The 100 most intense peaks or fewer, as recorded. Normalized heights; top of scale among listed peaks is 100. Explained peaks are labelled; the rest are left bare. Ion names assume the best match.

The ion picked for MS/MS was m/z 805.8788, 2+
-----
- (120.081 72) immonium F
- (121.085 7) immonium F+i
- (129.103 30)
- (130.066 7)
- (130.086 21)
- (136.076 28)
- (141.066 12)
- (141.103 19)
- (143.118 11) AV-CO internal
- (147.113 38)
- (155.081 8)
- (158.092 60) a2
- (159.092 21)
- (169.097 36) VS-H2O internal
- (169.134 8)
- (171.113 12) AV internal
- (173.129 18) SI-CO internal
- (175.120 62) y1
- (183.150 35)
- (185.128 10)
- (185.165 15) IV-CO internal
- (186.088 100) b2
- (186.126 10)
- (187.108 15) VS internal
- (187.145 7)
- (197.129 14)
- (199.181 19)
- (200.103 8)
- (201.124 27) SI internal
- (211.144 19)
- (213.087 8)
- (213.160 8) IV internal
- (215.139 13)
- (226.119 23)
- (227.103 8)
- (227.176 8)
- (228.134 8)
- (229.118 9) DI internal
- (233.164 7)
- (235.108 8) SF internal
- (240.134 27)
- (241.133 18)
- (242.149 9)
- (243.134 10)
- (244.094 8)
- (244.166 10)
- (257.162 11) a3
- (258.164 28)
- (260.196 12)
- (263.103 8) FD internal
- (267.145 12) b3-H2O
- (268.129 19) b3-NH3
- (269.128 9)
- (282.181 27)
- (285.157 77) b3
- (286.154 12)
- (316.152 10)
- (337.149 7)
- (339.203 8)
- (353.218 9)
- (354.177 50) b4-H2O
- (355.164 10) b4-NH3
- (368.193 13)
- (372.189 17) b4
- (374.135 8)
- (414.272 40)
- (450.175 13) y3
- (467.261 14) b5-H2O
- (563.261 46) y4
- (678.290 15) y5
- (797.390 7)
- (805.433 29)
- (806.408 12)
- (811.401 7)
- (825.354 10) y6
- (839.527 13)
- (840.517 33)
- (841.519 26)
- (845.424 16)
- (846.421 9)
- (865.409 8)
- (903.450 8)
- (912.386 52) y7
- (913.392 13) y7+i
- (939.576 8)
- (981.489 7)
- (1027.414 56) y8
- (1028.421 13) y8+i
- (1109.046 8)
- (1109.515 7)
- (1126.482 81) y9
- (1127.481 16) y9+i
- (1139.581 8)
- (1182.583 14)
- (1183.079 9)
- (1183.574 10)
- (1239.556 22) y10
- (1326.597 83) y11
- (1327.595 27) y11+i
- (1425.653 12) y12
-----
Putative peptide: NAVSIVDSFDIC[+57.0215]DR, confident
Elemental formula: C67H107N19O25S
Error: +1.5 ppm
Bonds covered: 11 of 13
Organism: Caenorhabditis elegans
Order not fixed by the main ion series: N1-A2, C12-D13

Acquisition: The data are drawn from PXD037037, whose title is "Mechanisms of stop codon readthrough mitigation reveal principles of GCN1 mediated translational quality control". Species listed for the study: Caenorhabditis elegans and Homo sapiens. Digested with trypsin. Instrument: Q Exactive HF, HCD.